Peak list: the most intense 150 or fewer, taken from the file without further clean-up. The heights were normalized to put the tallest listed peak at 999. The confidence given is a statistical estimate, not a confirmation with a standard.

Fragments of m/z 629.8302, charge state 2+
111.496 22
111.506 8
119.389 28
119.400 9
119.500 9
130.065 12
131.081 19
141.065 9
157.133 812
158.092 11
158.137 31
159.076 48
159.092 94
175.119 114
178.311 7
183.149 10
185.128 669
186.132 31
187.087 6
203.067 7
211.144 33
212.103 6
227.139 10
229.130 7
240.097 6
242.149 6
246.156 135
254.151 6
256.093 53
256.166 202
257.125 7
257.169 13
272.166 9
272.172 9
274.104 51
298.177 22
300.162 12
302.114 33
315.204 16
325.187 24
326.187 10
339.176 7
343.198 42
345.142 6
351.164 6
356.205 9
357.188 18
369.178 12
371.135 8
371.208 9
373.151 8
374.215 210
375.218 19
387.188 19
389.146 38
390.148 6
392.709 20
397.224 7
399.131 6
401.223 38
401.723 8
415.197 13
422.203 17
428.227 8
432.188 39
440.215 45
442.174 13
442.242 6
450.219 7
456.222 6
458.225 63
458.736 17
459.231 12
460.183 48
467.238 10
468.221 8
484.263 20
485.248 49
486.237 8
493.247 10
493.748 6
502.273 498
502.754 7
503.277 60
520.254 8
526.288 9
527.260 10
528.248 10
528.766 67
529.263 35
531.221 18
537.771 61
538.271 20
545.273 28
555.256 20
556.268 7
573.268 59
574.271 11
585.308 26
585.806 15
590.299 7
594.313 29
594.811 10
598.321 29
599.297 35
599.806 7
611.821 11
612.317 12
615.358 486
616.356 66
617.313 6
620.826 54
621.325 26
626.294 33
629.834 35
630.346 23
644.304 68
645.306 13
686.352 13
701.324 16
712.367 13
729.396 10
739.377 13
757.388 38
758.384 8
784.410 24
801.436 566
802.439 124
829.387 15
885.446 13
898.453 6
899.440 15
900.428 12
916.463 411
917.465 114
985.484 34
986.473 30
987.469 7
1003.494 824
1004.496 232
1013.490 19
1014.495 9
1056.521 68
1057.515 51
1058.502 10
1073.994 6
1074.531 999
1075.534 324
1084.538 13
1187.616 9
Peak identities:
internal AS-CO: 131.08
internal AS-H2O: 141.07
a2: 157.13
y1-NH3: 158.09
a2 M+1: 158.14
internal AS: 159.08
imm W: 159.09
y1: 175.12
b2: 185.13
b2 M+1: 186.13
internal SD: 203.07
y2-NH3: 229.13
internal LQ: 242.15
y2: 246.16
internal ASD-H2O: 256.09
b3: 256.17
internal QQ: 257.13
b3 M+1: 257.17
internal ASD: 274.10
internal DW: 302.11
a4: 315.20
b4-H2O: 325.19
b4-H2O M+1: 326.19
b4: 343.20
y3-H2O: 356.21
y3-NH3: 357.19
internal SDW-H2O: 371.14
y3: 374.22
y3 M+1: 375.22
internal LASD: 387.19
internal SDW: 389.15
internal SDW M+1: 390.15
y6-NH3++: 392.71
y6++: 401.22
y6++ M+1: 401.72
internal DWL: 415.20
internal WLQ: 428.23
b5-H2O: 440.22
y7-NH3++: 450.22
b5: 458.23
y7++: 458.74
b5 M+1: 459.23
internal ASDW: 460.18
y4-H2O: 484.26
y4-NH3: 485.25
y8-H2O++: 493.25
y8-H2O++ M+1: 493.75
y4: 502.27
y4 M+1: 503.28
y9-H2O++: 528.77
y9-H2O++ M+1: 529.26
y9++: 537.77
y9++ M+1: 538.27
y10-H2O++: 585.31
y10-H2O++ M+1: 585.81
y10++: 594.31
y10++ M+1: 594.81
y5: 615.36
y5 M+1: 616.36
precursor-H2O++: 620.83
precursor-H2O++ M+1: 621.33
b6-H2O: 626.29
precursor++: 629.83
b6: 644.30
b6 M+1: 645.31
a7: 729.40
b7-H2O: 739.38
b7: 757.39
y6-NH3: 784.41
y6: 801.44
y6 M+1: 802.44
b8: 885.45
y7-H2O: 898.45
y7-NH3: 899.44
y7: 916.46
y7 M+1: 917.47
y8-H2O: 985.48
y8-NH3: 986.47
y8-NH3 M+1: 987.47
y8: 1003.49
y8 M+1: 1004.50
y9-H2O: 1056.52
y9-H2O M+1: 1057.52
y9: 1074.53
y9 M+1: 1075.53
b10: 1084.54
y10: 1187.62
Leading candidate: ALASDWLQQAR (99%)
PTMs: none; Theoretical neutral mass: 1257.6466 Da; Precursor mass error: -0.6 ppm; Share of listed intensity explained: 91%

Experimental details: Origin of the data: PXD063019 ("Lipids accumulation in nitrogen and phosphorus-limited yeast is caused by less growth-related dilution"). Species listed for the study: Yarrowia lipolytica and Rhodotorula toruloides. Recorded for this sample: strain: IFO0880; material: cells; method: label-free data-dependent acquisition, Orbitrap Fusion Lumos. The peptides result from digestion with trypsin. Spectra were acquired by HCD fragmentation.